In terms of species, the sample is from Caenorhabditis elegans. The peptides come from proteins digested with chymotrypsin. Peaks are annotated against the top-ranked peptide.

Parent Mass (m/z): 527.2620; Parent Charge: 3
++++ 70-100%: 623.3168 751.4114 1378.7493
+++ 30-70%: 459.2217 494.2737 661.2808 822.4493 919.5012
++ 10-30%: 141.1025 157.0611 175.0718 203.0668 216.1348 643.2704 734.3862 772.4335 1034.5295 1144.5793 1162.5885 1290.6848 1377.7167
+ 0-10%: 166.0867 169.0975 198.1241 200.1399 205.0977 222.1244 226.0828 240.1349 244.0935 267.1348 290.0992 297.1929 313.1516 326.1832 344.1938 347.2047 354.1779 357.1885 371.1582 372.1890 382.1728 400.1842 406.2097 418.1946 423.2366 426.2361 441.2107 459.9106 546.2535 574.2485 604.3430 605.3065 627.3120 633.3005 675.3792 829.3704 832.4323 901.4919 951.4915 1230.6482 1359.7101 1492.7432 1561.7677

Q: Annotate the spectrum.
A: 623.3168 -> y5, 751.4114 -> y6, 661.2808 -> b6, 822.4493 -> y7, 919.5012 -> y8, 494.2737 -> y4, 459.2217 -> internal DSKQ, 1377.7167 -> y12, 216.1348 -> internal SK, 203.0668 -> b2, 175.0718 -> a2, 1162.5885 -> y10, 734.3862 -> y6-NH3, 1034.5295 -> y9, 1290.6848 -> y11, 643.2704 -> b6-H2O, 141.1025 -> internal PA-CO, 1144.5793 -> y10-H2O, 169.0975 -> internal PA, 372.1890 -> internal KQD, 459.9106 -> y12³⁺, 400.1842 -> b4-H2O, 1492.7432 -> y13, 546.2535 -> b5, 605.3065 -> y5-H2O, 829.3704 -> b8, 901.4919 -> y8-H2O, 198.1241 -> internal SK-H2O, 244.0935 -> internal QD, 200.1399 -> internal AK, 297.1929 -> internal PAK, 344.1938 -> internal SKQ, 423.2366 -> y3, 426.2361 -> internal PAKE, 166.0867 -> y1, 326.1832 -> internal SKQ-H2O, 267.1348 -> y2, 290.0992 -> b3, 357.1885 -> internal EAR, 1359.7101 -> y12-H2O, 371.1582 -> b7-NH3²⁺, 418.1946 -> b4, 406.2097 -> y3-NH3

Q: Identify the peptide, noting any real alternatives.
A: SDSKQDPAKEARTF (prob. 99%)